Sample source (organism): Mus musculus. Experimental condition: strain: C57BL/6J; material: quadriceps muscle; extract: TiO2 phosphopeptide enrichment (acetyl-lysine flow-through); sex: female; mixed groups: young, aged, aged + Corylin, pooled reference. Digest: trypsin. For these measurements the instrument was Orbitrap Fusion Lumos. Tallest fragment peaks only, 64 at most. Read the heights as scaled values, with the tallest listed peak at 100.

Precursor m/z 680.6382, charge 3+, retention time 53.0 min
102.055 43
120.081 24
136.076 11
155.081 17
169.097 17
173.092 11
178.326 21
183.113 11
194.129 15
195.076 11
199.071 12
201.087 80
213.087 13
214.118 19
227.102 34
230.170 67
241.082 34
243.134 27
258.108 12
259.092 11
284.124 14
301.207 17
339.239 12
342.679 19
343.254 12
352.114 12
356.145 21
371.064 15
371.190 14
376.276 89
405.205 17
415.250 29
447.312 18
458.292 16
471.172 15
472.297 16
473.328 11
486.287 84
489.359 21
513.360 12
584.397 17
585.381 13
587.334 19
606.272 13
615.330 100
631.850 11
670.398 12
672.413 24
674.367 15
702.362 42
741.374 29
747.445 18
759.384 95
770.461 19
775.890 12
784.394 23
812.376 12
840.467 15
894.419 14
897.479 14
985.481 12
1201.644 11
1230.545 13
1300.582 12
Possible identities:
1. [TMT6plex]-AGGAESGPEEDALS[Phospho]LGAEA - 90%
Elemental formula: C78[13C]4H132N20[15N]O37P
Precursor mass error: -0.4 ppm
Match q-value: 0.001
From protein: Synaptopodin 2-like protein (Synpo2l, Q8BWB1)
Residues: 662-680
Species: Mus musculus
Residues the ladder does not order: P8-E9, E10-A12, L13-A19
Annotation:
| m/z | ion |
|---|---|
| 301.207 | b1 |
| 415.250 | b3 |
| 486.287 | b4 |
| 615.330 | b5 |
| 702.362 | b6 |
| 759.384 | b7 |
| 985.481 | b9 |
| 1300.582 | b12 |
| 201.087 | y2-H2O |
| 741.374 | b7-H2O |
| 458.292 | a4 |
| 587.334 | a5 |
| 674.367 | a6 |
| 258.108 | internal GAE |
| 284.124 | internal GPE |
| 356.145 | internal PEE |
| 371.190 | internal LGAE |
| 471.172 | internal PEED |
| 102.055 | immonium E |
| 230.170 | cleaved tag |